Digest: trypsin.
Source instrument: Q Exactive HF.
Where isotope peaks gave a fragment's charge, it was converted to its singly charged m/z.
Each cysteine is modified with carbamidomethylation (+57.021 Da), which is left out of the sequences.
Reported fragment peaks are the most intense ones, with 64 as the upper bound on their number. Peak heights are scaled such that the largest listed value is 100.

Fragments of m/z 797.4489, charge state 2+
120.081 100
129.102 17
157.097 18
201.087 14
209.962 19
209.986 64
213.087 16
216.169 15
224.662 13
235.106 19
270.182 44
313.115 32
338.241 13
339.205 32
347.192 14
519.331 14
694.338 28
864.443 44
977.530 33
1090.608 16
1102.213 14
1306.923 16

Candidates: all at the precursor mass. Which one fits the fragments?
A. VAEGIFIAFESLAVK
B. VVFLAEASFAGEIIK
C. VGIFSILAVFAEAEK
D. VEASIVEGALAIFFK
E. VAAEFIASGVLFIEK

Answer C: VGIFSILAVFAEAEK. Series b and y, matched ions: 0 for A, 0 for B, 7 for C, 0 for D and 0 for E.

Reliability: near certain, 99%
Marked peaks: 120.08 = Imm-F; 129.10 = a2; 157.10 = b2; 201.09 = AE internal; 235.11 = FS internal; 270.18 = b3; 347.19 = y3; 694.34 = y6; 864.44 = y8; 977.53 = y9; 1090.61 = y10